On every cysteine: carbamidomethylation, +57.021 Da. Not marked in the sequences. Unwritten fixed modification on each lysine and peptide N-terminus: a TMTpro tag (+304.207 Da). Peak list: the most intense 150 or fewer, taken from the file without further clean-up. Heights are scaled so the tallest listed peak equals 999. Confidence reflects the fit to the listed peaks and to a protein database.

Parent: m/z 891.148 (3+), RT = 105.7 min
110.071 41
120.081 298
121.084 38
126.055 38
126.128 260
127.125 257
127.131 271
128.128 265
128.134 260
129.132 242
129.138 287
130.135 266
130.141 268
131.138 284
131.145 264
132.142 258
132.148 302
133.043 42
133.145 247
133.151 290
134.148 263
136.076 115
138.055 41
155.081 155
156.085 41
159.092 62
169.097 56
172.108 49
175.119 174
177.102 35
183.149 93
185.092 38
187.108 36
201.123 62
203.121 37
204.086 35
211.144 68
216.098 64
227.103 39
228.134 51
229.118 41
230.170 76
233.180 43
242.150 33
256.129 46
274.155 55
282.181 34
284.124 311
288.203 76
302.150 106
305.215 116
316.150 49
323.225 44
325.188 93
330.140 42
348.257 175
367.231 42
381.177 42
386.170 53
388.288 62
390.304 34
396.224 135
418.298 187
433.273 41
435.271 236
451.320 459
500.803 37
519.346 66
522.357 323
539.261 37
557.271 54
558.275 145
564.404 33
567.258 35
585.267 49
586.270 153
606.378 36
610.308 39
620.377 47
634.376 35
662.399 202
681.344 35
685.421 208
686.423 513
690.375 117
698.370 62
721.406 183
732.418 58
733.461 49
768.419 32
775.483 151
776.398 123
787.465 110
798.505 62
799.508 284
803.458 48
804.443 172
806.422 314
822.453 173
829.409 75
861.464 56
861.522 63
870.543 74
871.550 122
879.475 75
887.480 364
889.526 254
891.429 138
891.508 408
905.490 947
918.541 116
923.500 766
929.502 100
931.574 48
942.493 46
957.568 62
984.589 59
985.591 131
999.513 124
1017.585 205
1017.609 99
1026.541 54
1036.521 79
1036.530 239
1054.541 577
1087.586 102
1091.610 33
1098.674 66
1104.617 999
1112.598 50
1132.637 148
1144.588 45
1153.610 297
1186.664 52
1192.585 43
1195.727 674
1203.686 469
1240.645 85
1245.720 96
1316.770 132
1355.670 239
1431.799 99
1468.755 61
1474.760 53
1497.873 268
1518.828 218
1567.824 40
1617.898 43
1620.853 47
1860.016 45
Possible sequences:
* LTSDTTMVSDLVSQNINIFLR (confidence 99%)
Formula: C110[13C]7H196N28[15N]2O38S | Explained intensity: 57% | Bond coverage: 19 of 20 | From protein: ABC-type oligopeptide transporter ABCB9 (Abcb9, Q9QYJ4)
Ions assigned: {"1104.617": "y9", "905.490": "b6-H2O", "923.500": "b6", "1054.541": "b7", "1203.686": "y10", "132.148": "reporter ion", "120.081": "imm(F)", "1153.610": "b8", "133.151": "reporter ion", "129.138": "reporter ion", "131.138": "reporter ion", "127.131": "reporter ion", "130.141": "reporter ion", "130.135": "reporter ion", "128.128": "reporter ion", "131.145": "reporter ion", "134.148": "reporter ion", "126.128": "reporter ion", "128.134": "reporter ion", "132.142": "reporter ion", "127.125": "reporter ion", "889.526": "y7", "133.145": "reporter ion", "129.132": "reporter ion", "1036.530": "b7-H2O", "1355.670": "b10", "435.271": "y3", "1518.828": "y13", "1017.585": "y8", "662.399": "y5", "418.298": "b1", "721.406": "b4", "175.119": "y1", "822.453": "b5", "804.443": "b5-H2O", "775.483": "y6", "1316.770": "y11", "305.215": "cleaved tag", "1087.586": "y9-NH3", "1431.799": "y12", "1240.645": "b9", "288.203": "y2", "519.346": "b2", "216.098": "internal-SQ", "201.123": "internal-DL-CO", "1468.755": "b11", "169.097": "internal-VS-H2O", "1026.541": "a7", "1186.664": "y10-NH3", "228.134": "internal-NI", "316.150": "internal-SDL", "1617.898": "y14", "330.140": "internal-SQN", "229.118": "internal-DL", "1567.824": "b12", "121.084": "imm(F)+i", "187.108": "internal-VS", "606.378": "b3", "390.304": "a1"}

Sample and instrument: The analysed material came from Rattus norvegicus. Experimental condition: material: hippocampus; time: young adult (8 weeks old at start); tmt mix: ethanol gavage and water gavage rats; fraction: 15. The peptides come from proteins digested with trypsin. The mass spectrometer used for acquisition was Q Exactive HF.